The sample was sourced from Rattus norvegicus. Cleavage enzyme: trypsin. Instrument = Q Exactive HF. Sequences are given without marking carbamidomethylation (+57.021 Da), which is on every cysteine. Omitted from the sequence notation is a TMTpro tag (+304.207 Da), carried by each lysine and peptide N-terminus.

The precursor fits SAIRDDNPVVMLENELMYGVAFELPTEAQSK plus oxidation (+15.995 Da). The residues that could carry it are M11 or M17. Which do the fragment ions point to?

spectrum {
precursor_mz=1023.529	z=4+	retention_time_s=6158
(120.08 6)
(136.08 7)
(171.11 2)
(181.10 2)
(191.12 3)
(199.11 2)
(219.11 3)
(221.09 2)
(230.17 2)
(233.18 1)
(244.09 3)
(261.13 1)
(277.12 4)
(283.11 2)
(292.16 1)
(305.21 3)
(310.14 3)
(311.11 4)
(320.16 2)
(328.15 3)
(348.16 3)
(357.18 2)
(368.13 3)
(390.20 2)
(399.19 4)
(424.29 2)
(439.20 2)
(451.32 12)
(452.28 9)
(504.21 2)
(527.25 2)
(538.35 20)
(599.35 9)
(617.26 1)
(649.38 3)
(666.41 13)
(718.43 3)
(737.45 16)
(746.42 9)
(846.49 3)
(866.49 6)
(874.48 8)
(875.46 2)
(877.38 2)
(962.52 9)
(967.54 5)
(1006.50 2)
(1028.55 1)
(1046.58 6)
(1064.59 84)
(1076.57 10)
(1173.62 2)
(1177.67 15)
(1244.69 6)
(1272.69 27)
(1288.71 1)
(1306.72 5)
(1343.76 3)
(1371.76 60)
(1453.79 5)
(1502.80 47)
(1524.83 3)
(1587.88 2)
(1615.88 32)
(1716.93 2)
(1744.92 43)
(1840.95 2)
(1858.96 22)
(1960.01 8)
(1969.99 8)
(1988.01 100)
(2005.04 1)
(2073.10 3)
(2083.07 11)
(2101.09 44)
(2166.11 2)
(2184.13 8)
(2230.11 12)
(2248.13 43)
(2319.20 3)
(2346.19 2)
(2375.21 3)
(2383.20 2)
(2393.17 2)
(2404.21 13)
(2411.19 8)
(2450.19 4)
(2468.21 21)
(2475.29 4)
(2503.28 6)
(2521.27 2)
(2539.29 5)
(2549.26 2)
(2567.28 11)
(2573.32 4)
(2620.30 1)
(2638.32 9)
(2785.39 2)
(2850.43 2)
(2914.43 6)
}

Evidence: b11 at 1502.80, b15 at 1988.01 and b16 at 2101.09. Fits M17. Does not fit M11. M17 is the modified position, so the peptide reads SAIRDDNPVVMLENELM(+15.99)YGVAFELPTEAQSK.

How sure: firm
Ion assignments:
| m/z | ion |
|---|---|
| 120.08 | F immonium |
| 136.08 | Y immonium |
| 171.11 | internal-VA |
| 181.10 | internal-PT-H2O |
| 191.12 | internal-AF-CO |
| 199.11 | internal-PT |
| 219.11 | internal-AF |
| 221.09 | internal-YG |
| 244.09 | internal-EN |
| 261.13 | internal-LM(+15.99) |
| 277.12 | internal-FE |
| 283.11 | internal-M(+15.99)Y-CO |
| 305.21 | tag ion |
| 310.14 | internal-PTE-H2O |
| 311.11 | internal-M(+15.99)Y |
| 320.16 | internal-YGV |
| 328.15 | internal-PTE |
| 348.16 | internal-AFE |
| 357.18 | internal-LEN |
| 368.13 | internal-M(+15.99)YG |
| 399.19 | internal-PTEA |
| 451.32 | y1 |
| 504.21 | internal-NELM(+15.99) |
| 527.25 | internal-PTEAQ |
| 538.35 | y2 |
| 649.38 | y3-NH3 |
| 666.41 | y3 |
| 737.45 | y4 |
| 866.49 | y5 |
| 962.52 | b6 |
| 967.54 | y6 |
| 1046.58 | y7-H2O |
| 1064.59 | y7 |
| 1076.57 | b7 |
| 1173.62 | b8 |
| 1177.67 | y8 |
| 1244.69 | a9 |
| 1272.69 | b9 |
| 1288.71 | y9-H2O |
| 1306.72 | y9 |
| 1343.76 | a10 |
| 1371.76 | b10 |
| 1453.79 | y10 |
| 1502.80 | b11 |
| 1524.83 | y11 |
| 1587.88 | a12 |
| 1615.88 | b12 |
| 1716.93 | a13 |
| 1744.92 | b13 |
| 1840.95 | b14-H2O |
| 1858.96 | b14 |
| 1960.01 | a15 |
| 1969.99 | b15-H2O |
| 1988.01 | b15 |
| 2073.10 | a16 |
| 2083.07 | b16-H2O |
| 2101.09 | b16 |
| 2184.13 | b17-CH4SO |
| 2230.11 | b17-H2O |
| 2248.13 | b17 |
| 2383.20 | a18 |
| 2393.17 | b18-H2O |
| 2404.21 | b19-CH4SO |
| 2411.19 | b18 |
| 2450.19 | b19-H2O |
| 2468.21 | b19 |
| 2503.28 | b20-CH4SO |
| 2539.29 | a20 |
| 2549.26 | b20-H2O |
| 2567.28 | b20 |
| 2620.30 | b21-H2O |
| 2638.32 | b21 |
| 2785.39 | b22 |
| 2850.43 | b23-CH4SO |
| 2914.43 | b23 |